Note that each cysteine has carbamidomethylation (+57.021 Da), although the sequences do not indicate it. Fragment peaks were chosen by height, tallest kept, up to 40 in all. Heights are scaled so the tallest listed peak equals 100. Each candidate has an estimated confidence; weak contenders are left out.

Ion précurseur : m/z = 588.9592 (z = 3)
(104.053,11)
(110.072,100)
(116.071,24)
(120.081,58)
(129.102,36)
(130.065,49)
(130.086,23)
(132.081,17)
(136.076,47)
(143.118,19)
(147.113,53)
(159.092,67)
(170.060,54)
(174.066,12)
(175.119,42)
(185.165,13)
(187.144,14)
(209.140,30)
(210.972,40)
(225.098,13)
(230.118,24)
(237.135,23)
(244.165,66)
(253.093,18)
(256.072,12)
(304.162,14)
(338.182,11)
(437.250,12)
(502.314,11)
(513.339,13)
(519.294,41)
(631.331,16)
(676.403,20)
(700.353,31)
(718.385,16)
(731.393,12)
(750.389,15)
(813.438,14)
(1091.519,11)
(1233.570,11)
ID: HVVTFNM(ox)DEYVGLPK [90%]
Elemental formula: C80H121N19O24S | Matched intensity: 44% | Backbone bonds with an ion: 6 of 14 | Measured neutral mass: 1763.856 Da | Stretches of unproven order: H1-V2, V3-T4, F5-E9, V11-L13
Fragment assignments:
(104.053,11) <immonium M>
(110.072,100) <immonium H>
(116.071,24) <none>
(120.081,58) <immonium F>
(129.102,36) <y1-H2O>
(130.065,49) <none>
(130.086,23) <y1-NH3>
(132.081,17) <none>
(136.076,47) <immonium Y>
(143.118,19) <none>
(147.113,53) <y1>
(159.092,67) <none>
(170.060,54) <none>
(174.066,12) <none>
(175.119,42) <none>
(185.165,13) <none>
(187.144,14) <none>
(209.140,30) <a2>
(210.972,40) <none>
(225.098,13) <none>
(230.118,24) <none>
(237.135,23) <b2>
(244.165,66) <y2>
(253.093,18) <none>
(256.072,12) <none>
(304.162,14) <none>
(338.182,11) <none>
(437.250,12) <b4>
(502.314,11) <none>
(513.339,13) <y5>
(519.294,41) <none>
(631.331,16) <none>
(676.403,20) <y6>
(700.353,31) <none>
(718.385,16) <none>
(731.393,12) <none>
(750.389,15) <none>
(813.438,14) <none>
(1091.519,11) <none>
(1233.570,11) <none>

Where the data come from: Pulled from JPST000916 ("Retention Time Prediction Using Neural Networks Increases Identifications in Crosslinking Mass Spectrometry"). Species sampled: Escherichia coli. Conditions of this sample: strain: K-12 BW25113; material: cell lysate (soluble high molecular weight proteome); treatment: crosslinked with disuccinimidyl suberate; extract: SEC fractions pooled, SCX and hSAX fractionation; fraction: SCX 18, hSAX 10. For digestion, trypsin was used. The instrument was Q Exactive.